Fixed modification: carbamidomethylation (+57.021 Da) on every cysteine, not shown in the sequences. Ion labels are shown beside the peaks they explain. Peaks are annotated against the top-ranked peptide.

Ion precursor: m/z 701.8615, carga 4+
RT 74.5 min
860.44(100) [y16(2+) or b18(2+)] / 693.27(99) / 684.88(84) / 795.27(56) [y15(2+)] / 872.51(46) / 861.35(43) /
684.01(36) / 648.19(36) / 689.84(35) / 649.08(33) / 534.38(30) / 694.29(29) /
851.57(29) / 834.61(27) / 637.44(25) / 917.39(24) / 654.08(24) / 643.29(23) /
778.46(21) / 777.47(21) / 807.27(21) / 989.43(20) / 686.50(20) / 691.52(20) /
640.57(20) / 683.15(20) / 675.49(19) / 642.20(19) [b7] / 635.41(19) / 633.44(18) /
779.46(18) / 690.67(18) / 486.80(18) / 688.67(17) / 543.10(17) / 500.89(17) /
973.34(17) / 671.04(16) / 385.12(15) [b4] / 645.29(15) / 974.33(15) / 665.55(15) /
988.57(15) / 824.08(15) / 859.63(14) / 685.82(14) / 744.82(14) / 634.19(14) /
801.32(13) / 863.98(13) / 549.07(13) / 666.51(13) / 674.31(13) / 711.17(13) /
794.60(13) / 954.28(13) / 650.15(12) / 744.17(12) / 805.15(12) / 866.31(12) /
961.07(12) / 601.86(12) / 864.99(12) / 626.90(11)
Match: TALVDAASVGSLMTTTEAAVVEAPKDEK
Chance of being right: 90%
Close rivals: nothing close
PTMs: none; Monoisotopic mass: 2803.4161 Da; Precursor mass error: +0.3 ppm; Intensity explained: 13%; Cleavages seen: 3 of 27; Precursor neutral mass: 2803.417 Da; Stretches of unproven order: T1-V4, D5-A7, S8-M13, T14-K28

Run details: Protease: trypsin. Precursors were fragmented using CID. The fragment scans are low resolution (about ±0.5 m/z).